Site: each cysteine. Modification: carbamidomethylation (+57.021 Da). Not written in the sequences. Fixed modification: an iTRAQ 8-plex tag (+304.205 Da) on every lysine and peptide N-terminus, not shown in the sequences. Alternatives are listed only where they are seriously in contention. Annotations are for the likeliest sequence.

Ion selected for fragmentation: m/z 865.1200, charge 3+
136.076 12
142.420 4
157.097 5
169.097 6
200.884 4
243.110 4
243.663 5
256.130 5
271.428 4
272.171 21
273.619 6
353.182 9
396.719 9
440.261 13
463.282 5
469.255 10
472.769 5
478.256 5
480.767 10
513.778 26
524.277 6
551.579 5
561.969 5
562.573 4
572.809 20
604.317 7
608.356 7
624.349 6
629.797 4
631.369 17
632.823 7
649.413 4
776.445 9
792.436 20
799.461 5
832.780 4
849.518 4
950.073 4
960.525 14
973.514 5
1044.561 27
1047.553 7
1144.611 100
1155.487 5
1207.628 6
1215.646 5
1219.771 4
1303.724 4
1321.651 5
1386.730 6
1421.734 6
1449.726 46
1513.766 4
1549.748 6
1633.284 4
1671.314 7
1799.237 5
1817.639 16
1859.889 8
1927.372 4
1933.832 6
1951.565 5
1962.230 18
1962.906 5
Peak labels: y2+ +PR (272.171), y4+ +PA (440.261), y6+ +P[Oxidation]A (624.349), y8+ +PA (792.436), y8++ (396.719), y10+ +PA (960.525), y10++ (480.767), y11+ +S (1047.553), y11++ (524.277), y12+ +P (1144.611), y12++ (572.809), y13+ +A (1215.646), b2+ +AS (463.282), b4+ +PA (631.369), b6+ +PA (799.461), b9+ +SSA (1044.561), b10+ +Y (1207.628), b14+ (1449.726), a14+ (1421.734), internal-PA (169.097), internal-GGGA (243.110), internal-SPA (256.130), internal-SPAP (353.182), imm. Y (136.076)
ID: ASPAPASSAYGGGAPSPAPAP[Oxidation]APAPR
Certainty: 50%
Other contenders: ASPAPASSAYGGGAPSPAP[Oxidation]APAPAPR - 45%
The peaks do not settle the modification site.

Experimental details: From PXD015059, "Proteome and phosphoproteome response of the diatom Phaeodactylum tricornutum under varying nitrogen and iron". The sample was prepared from Phaeodactylum tricornutum. Sample conditions: material: cells; fraction: fraction 2. The mass spectrometer used for acquisition was LTQ Orbitrap Velos.